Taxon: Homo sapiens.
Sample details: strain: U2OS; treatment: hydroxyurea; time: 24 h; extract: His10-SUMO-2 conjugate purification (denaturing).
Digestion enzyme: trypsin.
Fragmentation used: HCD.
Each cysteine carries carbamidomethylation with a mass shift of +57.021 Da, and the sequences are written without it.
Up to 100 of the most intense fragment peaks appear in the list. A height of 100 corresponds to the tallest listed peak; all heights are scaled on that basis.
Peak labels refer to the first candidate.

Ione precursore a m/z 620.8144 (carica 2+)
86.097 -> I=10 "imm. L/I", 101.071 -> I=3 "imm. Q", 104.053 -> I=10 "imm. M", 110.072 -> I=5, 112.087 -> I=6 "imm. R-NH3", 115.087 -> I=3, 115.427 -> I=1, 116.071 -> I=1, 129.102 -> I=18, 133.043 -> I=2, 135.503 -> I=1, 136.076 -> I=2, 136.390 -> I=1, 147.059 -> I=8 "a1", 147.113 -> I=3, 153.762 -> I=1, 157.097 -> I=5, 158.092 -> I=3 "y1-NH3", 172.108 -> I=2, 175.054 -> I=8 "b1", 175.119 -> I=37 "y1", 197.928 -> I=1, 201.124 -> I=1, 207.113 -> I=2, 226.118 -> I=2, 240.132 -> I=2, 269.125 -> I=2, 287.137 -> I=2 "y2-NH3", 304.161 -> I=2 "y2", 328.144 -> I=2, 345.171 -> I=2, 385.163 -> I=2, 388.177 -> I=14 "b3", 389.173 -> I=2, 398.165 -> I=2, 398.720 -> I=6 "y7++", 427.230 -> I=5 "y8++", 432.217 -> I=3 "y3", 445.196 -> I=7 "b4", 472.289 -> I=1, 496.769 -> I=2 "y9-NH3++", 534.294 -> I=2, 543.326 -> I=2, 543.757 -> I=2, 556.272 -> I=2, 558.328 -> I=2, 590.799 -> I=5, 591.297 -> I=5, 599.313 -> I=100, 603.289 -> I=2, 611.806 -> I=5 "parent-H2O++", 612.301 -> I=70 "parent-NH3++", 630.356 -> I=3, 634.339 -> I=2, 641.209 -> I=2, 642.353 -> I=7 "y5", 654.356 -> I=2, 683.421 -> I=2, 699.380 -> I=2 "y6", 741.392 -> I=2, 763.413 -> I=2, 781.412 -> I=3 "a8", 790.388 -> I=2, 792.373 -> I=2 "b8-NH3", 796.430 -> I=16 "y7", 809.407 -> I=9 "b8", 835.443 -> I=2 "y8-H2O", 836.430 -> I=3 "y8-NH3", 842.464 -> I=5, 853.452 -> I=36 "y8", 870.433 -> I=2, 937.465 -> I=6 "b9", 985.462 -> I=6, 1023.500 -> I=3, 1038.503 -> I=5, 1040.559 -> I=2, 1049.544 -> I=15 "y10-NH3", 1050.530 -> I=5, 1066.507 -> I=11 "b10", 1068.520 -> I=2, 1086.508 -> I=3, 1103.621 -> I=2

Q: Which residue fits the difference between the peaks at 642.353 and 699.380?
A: Here the gap is 57.027, a match for glycine (G) with its residue mass of 57.021.

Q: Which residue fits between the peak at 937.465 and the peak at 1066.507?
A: They sit 129.042 apart, and that matches glutamate (E) (residue mass 129.043).

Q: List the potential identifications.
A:
#1 [Carbamyl]-MGRGPGPLQER | 99%

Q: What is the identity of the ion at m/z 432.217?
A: That's y3 at m/z 432.217, in other words the last 3 residues (QER), charge 1+.

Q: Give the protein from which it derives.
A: Matrin-3 (MATR3, P43243), residues 253 to 263.

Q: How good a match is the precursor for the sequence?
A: Taking 620.8144 as the calculated m/z, the error equals 0.0 ppm.

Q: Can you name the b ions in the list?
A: b1, b3, b4, b8, b9 and b10.